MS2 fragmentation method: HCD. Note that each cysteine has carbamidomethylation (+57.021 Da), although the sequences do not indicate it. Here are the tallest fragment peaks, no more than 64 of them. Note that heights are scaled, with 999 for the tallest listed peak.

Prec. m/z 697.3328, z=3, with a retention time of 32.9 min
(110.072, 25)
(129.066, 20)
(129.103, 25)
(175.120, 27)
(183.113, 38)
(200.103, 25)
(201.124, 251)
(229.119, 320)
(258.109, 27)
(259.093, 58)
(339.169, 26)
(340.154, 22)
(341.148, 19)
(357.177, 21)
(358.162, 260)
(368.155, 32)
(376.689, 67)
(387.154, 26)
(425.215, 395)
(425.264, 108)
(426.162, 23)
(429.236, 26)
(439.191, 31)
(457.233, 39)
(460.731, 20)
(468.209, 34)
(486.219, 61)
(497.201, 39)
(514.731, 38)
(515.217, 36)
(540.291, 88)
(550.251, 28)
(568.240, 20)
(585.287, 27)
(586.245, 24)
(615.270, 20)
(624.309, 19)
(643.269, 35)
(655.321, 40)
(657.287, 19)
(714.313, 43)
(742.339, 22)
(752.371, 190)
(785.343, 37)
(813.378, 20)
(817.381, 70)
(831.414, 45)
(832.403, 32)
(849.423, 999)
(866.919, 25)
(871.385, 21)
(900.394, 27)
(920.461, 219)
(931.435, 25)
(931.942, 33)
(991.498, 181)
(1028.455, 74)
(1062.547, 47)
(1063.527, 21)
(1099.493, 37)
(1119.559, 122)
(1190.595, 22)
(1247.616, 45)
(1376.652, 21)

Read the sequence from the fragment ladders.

The precursor at m/z 697.3328 with charge 3+ has a neutral mass of 2088.977 Da.

y series, read from the C-terminus, starting from water plus a proton (19.018):
y1 175.120: +156.102 = R
y3 425.264: +250.144 = a mass that would fit H + L/I
y4 540.291: +115.027 = D
y5 655.321: +115.030 = D
y6 752.371: +97.050 = P
y7 849.423: +97.052 = P
y8 920.461: +71.038 = A
y9 991.498: +71.037 = A
y10 1062.547: +71.049 = A
y11 1119.559: +57.012 = G
y12 1190.595: +71.036 = A
y13 1247.616: +57.021 = G
y14 1376.652: +129.036 = E
The last y ion falls 713.33 short of MH+, which corresponds to a stretch that the mass alone does not identify

b ladder, starting at 1.007 for a proton, read from the N-terminus:
b2 229.119: +228.112 = a mass that would fit D + L/I, or E + V, or M + P
b3 358.162: +129.043 = E
b4 457.233: +99.071 = V
b 585.287: +128.054 = a mass that would fit Q, or A + G
b 900.394: +315.107 = a mass that would fit E + W
b 1028.455: +128.061 = a mass that would fit Q, or A + G
b 1099.493: +71.038 = A

Given the precursor mass, the b ion at 585.287 and the y ion at 1376.652 break bonds that are 129.05 apart: E

Putting the steps together: [gap 228.112]EV[gap 128.054]EEGAGAAAPPDD[gap 250.144]R. This is not a full sequence.

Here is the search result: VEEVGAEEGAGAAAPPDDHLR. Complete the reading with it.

VE weighs 228.111, for the gap of 228.112.
GA weighs 128.059, for the gap of 128.054.
HL weighs 250.143, for the gap of 250.144.
Whole peptide: calculated 2088.971 Da, measured 2088.977.

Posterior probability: 99%
Fragment ions: 110.072 -> immonium H | 129.066 -> int. GA | 175.120 -> y(1) | 200.103 -> int. AGA | 201.124 -> a(2) | 229.119 -> b(2) | 258.109 -> int. GAE | 259.093 -> int. EE | 340.154 -> b(3)-H2O | 357.177 -> int. EVGA | 358.162 -> b(3) | 376.689 -> y(6)++ | 387.154 -> int. GAEE | 425.215 -> y(7)++ | 425.264 -> y(3) | 429.236 -> a(4) | 457.233 -> b(4) | 460.731 -> y(8)++ | 540.291 -> y(4) | 585.287 -> b(6) | 624.309 -> y(13)++ | 655.321 -> y(5) | 752.371 -> y(6) | 817.381 -> y(17)++ | 831.414 -> y(7)-H2O | 832.403 -> y(7)-NH3 | 849.423 -> y(7) | 866.919 -> y(18)++ | 900.394 -> b(9) | 920.461 -> y(8) | 931.435 -> y(19)++ | 931.942 -> y(19)++ iso1 | 991.498 -> y(9) | 1028.455 -> b(11) | 1062.547 -> y(10) | 1099.493 -> b(12) | 1119.559 -> y(11) | 1190.595 -> y(12) | 1247.616 -> y(13) | 1376.652 -> y(14)